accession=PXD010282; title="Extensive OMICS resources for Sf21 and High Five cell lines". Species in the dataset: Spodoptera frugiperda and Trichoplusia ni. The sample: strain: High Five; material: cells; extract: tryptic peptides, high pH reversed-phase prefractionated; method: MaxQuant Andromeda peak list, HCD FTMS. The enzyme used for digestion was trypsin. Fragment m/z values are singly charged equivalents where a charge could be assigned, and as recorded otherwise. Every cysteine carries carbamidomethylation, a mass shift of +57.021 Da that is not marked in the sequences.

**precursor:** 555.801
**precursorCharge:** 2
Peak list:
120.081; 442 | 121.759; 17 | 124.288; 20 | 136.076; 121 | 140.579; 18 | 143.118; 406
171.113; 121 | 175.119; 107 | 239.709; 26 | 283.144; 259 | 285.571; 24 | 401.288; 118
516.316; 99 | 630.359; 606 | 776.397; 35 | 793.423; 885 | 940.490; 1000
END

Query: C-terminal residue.
R, that is, arginine.

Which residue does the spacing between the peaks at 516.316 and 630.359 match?
The two peaks differ by 114.043; this matches asparagine (N), residue mass 114.043.

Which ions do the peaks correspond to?
mz,ion
175.12,y1+ +R
401.29,y3+ +LL
516.32,y4+ +D
630.36,y5+ +N
793.42,y6+ +Y
940.49,y7+ +F
171.11,b2+ +GI
776.40,y6-NH3+
143.12,a2+
120.08,immonium F
136.08,immonium Y

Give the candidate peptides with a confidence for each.
GIFYNDLLR
Chance of being right: 0.99
Competing matches: none close

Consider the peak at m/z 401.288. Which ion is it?
The signal at m/z 401.288 corresponds to y3+, namely the last 3 residues (LLR), charge 1+.